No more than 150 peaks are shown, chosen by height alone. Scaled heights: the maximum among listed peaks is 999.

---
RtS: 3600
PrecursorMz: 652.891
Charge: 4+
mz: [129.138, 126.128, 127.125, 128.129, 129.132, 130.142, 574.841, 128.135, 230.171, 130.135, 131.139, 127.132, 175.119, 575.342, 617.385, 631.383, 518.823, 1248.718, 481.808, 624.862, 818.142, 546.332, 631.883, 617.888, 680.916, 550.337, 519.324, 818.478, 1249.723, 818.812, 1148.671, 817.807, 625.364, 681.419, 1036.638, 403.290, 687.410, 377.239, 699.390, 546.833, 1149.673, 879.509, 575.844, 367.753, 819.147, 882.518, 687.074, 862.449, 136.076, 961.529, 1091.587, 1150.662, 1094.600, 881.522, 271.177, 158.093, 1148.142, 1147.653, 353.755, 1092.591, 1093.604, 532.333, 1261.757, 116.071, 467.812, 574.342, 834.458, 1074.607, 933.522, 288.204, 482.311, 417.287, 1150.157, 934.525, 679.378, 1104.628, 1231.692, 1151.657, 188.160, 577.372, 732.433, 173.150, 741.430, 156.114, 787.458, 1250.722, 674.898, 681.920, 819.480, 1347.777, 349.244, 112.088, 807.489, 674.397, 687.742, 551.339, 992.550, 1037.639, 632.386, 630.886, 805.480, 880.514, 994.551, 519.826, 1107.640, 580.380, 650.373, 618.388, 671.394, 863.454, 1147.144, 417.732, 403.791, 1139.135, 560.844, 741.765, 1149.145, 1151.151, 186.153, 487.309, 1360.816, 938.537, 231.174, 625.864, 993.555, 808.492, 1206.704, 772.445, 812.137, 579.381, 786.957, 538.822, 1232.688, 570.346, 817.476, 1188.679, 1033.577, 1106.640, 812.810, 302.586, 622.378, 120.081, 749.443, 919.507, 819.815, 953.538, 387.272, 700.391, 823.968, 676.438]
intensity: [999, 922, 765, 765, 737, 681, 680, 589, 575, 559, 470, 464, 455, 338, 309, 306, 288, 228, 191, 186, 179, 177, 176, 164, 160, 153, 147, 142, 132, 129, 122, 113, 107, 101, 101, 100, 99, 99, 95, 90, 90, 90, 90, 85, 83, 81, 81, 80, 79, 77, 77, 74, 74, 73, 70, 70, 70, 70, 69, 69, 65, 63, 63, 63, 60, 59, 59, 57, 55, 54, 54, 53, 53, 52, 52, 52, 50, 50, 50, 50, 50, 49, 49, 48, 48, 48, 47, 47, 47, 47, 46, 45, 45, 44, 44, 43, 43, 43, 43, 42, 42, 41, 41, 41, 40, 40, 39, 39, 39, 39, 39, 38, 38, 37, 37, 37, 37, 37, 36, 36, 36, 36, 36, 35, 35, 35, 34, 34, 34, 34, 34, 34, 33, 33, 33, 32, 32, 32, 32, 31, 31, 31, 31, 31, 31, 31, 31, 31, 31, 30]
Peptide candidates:
1) [TMT6plex]-FK[TMT6plex]VEEGIVPDK[TMT6plex]EYVLR 99%
Mods: a TMT 6/10/11-plex tag on the N-terminus, a TMT 6/10/11-plex tag on K2 and a TMT 6/10/11-plex tag on K11; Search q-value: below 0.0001; Source protein: Titin (Ttn, A2ASS6); Position in protein: 16133-16148; Species: Mus musculus; Order not shown by the fragments: P9-D10
Peak labels:
immonium R-NH3 112.088
immonium F 120.081
tag reporter 126.128
tag reporter 127.125
tag reporter 127.132
tag reporter 128.129
tag reporter 128.135
tag reporter 129.132
tag reporter 129.138
tag reporter 130.135
tag reporter 130.142
tag reporter 131.139
immonium Y 136.076
y1-NH3 158.093
y1 175.119
cleaved tag 230.171
cleaved tag M+1 231.174
y2-NH3 271.177
y2 288.204
a1 349.244
b2 2+ 367.753
b1 377.239
y3 387.272
b3 2+ 417.287
b4 2+ 481.808
b4 2+ M+1 482.311
K[TMT6plex]E internal 487.309
y6 2+ 518.823
y6 2+ M+1 519.324
y6 2+ M+2 519.826
b5 2+ 546.332
b5 2+ M+1 546.833
y4 550.337
y4 M+1 551.339
PDK[TMT6plex] internal 570.346
b6 2+ 574.841
b6 2+ M+1 575.342
b6 2+ M+2 575.844
b7-H2O 2+ 622.378
y8 2+ 624.862
y8 2+ M+1 625.364
y8 2+ M+2 625.864
b7 2+ 631.383
b7 2+ M+1 631.883
b7 2+ M+2 632.386
K[TMT6plex]EY internal 650.373
y9 2+ 674.397
y9 2+ M+1 674.898
y5 679.378
b8 2+ 680.916
b8 2+ M+1 681.419
b8 2+ M+2 681.920
b12 3+ 687.074
b12 3+ M+1 687.410
b12 3+ M+2 687.742
PDK[TMT6plex]E internal 699.390
PDK[TMT6plex]E internal M+1 700.391
b13 3+ 741.430
b13 3+ M+1 741.765
K[TMT6plex]EYV internal 749.443
b10 2+ 786.957
b10 2+ M+1 787.458
y12 2+ 823.968
PDK[TMT6plex]EY internal 862.449
PDK[TMT6plex]EY internal M+1 863.454
y6 1036.638
y6 M+1 1037.639
b6 1148.671
b6 M+1 1149.673
y8-NH3 1231.692
y8-NH3 M+1 1232.688
y8 1248.718
y8 M+1 1249.723
y8 M+2 1250.722
b7 1261.757
y9 1347.777
b8 1360.816

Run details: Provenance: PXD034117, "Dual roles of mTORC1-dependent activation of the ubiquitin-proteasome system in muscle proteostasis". Species of origin: Mus musculus. Sample details: material: skeletal muscle. Proteolysis was carried out with trypsin. Mass spectrometer used: Q Exactive HF.